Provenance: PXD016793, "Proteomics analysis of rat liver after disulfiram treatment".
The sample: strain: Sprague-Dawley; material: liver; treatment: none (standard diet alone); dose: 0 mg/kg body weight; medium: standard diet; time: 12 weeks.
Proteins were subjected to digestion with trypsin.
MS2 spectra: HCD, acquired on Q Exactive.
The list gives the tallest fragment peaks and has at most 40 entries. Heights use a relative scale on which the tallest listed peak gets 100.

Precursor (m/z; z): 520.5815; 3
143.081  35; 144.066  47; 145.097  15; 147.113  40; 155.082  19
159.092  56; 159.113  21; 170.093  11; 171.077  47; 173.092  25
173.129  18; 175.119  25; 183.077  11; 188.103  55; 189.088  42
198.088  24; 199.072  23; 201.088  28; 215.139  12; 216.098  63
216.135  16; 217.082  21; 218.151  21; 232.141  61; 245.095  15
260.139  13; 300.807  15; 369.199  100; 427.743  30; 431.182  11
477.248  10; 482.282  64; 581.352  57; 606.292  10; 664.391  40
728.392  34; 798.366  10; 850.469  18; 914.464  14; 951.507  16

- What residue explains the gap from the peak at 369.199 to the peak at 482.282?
  The observed gap, 113.083, agrees with the residue mass of leucine or isoleucine (L/I), 113.084.

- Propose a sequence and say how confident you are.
  NTAEETWM[Oxidation]VIHGR
Conf.: 0.99

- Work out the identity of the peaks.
  175.119 y1 +R, 232.141 y2 +G, 369.199 y3 +H, 482.282 y4 +I, 581.352 y5 +V, 728.392 y6 +M[Oxidation], 914.464 y7 +W, 216.098 b2 +NT, 664.391 y6-CH4SO, 850.469 y7-CH4SO, 198.088 b2-H2O, 199.072 b2-NH3, 188.103 a2, 145.097 internal-TA-CO, 155.082 internal-TA-H2O, 173.092 internal-TA, 183.077 internal-AE-H2O, 201.088 internal-AE, 159.092 imm. W

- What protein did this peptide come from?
  Cytochrome b5 type B (Cyb5b, P04166), residues 32 to 44.

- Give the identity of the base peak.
  Ion: y3. m/z: 369.199. Corresponds to the last 3 residues (HGR), charge 1+.

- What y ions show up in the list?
  y1, y2, y3, y4, y5, y6 and y7.

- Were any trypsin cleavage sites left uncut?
  It has none.